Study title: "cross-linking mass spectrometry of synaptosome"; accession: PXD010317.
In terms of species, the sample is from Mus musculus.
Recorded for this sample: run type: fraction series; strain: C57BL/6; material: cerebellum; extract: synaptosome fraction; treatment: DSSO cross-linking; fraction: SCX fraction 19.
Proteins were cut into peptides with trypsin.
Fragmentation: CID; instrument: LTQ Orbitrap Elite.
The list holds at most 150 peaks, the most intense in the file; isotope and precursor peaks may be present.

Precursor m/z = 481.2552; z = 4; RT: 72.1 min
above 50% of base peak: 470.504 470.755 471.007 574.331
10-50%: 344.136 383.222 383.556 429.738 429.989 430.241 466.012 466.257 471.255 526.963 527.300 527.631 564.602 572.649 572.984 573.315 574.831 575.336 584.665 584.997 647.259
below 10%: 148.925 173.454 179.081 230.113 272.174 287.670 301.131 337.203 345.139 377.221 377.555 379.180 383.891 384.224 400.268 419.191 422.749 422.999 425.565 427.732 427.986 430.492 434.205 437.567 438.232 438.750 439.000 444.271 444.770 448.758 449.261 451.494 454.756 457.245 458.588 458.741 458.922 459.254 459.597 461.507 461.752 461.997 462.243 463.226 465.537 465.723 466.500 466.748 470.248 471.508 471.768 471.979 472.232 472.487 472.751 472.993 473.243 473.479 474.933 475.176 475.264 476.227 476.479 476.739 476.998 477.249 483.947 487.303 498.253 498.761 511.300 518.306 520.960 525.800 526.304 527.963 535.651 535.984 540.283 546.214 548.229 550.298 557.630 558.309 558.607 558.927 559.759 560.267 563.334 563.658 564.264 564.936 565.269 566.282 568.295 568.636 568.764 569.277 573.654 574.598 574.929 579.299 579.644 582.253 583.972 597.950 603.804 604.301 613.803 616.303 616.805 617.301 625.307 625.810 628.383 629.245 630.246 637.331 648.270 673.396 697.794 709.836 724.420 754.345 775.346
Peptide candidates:
#1 (+43.01)-YHMATKPYTIVSSKPR - 0.80
Precursor neutral mass: 1920.992 Da
Assignments: y5 = 574.331 | y14 3+ = 526.963 | y10 3+ = 383.222 | y15 4+ = 429.738 | y10 3+ isotope = 383.556 | y14 3+ isotope = 527.300 | y15 4+ isotope = 429.989 | y15 3+ = 572.649 | y15 3+ isotope = 572.984 | y14 3+ 2nd isotope = 527.631 | y15 3+ 2nd isotope = 573.315 | y15 4+ 2nd isotope = 430.241 | b2 = 344.136 | b5 = 647.259 | y2 = 272.174 | y10 3+ 2nd isotope = 383.891 | y8 2+ = 444.271 | y9 2+ = 525.800 | y14 3+ 3rd isotope = 527.963 | y4 = 487.303 | b10 2+ = 625.307 | b4 = 546.214 | y5 2+ = 287.670 | b10-H2O 2+ = 616.303 | prec-NH3 4+ = 476.998 | y6 = 673.396 | prec-NH3 4+ isotope = 477.249 | b5-H2O = 629.245 | y15 3+ 3rd isotope = 573.654 | b10 2+ isotope = 625.810 | b3 = 475.176 | y6 2+ = 337.203 | b10-H2O 2+ 2nd isotope = 617.301 | y15 4+ 3rd isotope = 430.492 | b6-H2O 2+ = 379.180 | y8 2+ isotope = 444.770 | y13 2+ = 724.420 | b9 2+ = 568.764 | b10-H2O 2+ isotope = 616.805 | b9-H2O 2+ = 559.759 | y9 2+ isotope = 526.304 | y10 3+ 3rd isotope = 384.224 | y3 = 400.268 | a1 = 179.081 | y12 3+ = 459.597 | b12-NH3 2+ = 709.836 | b5-H2O isotope = 630.246 | b2 isotope = 345.139